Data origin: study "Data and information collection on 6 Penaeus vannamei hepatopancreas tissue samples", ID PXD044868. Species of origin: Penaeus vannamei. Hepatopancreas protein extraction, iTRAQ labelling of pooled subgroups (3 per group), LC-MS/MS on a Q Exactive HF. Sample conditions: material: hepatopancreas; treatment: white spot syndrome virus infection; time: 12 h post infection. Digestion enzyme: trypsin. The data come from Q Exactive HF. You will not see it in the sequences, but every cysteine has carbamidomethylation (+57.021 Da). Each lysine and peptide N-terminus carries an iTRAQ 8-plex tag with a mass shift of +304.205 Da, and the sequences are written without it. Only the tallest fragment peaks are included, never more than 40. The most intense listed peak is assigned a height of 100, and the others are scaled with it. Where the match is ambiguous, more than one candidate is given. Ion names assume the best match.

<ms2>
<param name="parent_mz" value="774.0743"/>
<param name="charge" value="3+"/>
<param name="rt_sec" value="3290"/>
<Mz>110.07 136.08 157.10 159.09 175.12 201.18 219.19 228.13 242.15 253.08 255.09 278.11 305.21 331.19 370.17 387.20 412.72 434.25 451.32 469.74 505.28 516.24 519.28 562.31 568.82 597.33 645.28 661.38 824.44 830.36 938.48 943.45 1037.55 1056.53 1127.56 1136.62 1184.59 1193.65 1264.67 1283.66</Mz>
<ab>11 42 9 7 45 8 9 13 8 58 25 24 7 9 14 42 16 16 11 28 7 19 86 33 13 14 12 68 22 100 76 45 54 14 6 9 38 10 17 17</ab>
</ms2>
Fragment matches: 175.12 = y(1) +R, 387.20 = y(3) +PD, 516.24 = y(4) +E, 645.28 = y(5) +E, 830.36 = y(7) +GQ, 943.45 = y(8) +I, 1056.53 = y(9) +L, 1127.56 = y(10) +A, 1184.59 = y(11) +G, 1283.66 = y(12) +V, 434.25 = b(1) +E, 562.31 = b(2) +Q, 661.38 = b(3) +V, 824.44 = b(4) +Y, 938.48 = b(5) +N, 1037.55 = b(6) +V, 1136.62 = b(7) +V, 1193.65 = b(8) +G, 1264.67 = b(9) +A, 370.17 = y(3)-17, 157.10 = int(VG), 228.13 = int(QV), 242.15 = int(GAL), 278.11 = int(YN), 136.08 = Y immonium
ID: EQVYNVVGALIGQEEPDR
Posterior probability: 0.99
Molecular formula: C94[13C]7H162N27[15N]O34
Calculated monoisotopic mass: 2319.2013 Da
Mass error: -0.1 ppm
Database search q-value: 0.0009
Taxon: Penaeus vannamei